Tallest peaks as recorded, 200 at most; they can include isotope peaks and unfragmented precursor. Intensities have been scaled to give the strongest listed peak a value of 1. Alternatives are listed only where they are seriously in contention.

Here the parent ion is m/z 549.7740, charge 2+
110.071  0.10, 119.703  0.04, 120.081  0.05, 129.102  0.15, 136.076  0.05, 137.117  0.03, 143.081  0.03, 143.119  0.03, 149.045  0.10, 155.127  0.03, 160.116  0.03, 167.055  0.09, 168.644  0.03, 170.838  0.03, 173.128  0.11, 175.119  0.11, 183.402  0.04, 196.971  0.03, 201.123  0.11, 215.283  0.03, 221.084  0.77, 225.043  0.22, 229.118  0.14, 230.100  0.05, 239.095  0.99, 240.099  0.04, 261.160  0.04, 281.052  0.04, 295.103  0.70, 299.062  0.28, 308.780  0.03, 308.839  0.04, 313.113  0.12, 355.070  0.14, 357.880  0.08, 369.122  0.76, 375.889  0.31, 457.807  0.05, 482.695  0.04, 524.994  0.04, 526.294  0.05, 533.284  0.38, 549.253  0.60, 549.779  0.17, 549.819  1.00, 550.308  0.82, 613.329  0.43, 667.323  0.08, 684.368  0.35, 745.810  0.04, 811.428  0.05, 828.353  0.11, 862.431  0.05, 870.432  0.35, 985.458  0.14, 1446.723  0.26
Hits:
- LDGEASINNR(+10.01) (confident)
Formula: C37[13C]6H73N11[15N]4O18; Theoretical neutral mass: 1097.5341 Da; Precursor error: -0.6 ppm; Matched intensity: 16%; Bonds covered: 5 of 9; Protein: Activator of 90 kDa heat shock protein ATPase homolog 1 (AHSA1, O95433); Protein's organism: Homo sapiens; Observed mass: 1097.533 Da; Order taken from the database: G3-E4, I7-R10
Identified fragments:
  526.294 y4
  613.329 y5
  684.368 y6
  870.432 y8
  985.458 y9
  229.118 b2
  201.123 a2
  549.779 p^2

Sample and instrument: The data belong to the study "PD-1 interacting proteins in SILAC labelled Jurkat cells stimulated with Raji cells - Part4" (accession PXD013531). The material is from Homo sapiens. Jurkat-PD-1-OST cells mixed with SILAC heavy (Lys8/Arg10) Raji cells plus SEE, lysed in n-dodecyl-β-maltoside, Strep-Tactin affinity purification, trypsin digestion; Orbitrap Fusion Lumos HCD data-dependent acquisition. Sample conditions: strain: Jurkat T cells with heavy-labelled Raji B cells; material: PD-1-OST affinity-purified complexes from cell lysate; extract: Strep-Tactin affinity purification. Digestion: trypsin. Acquisition was done on Orbitrap Fusion Lumos. Multiply charged fragments may be listed at their singly charged m/z, since the data were charge-deconvoluted.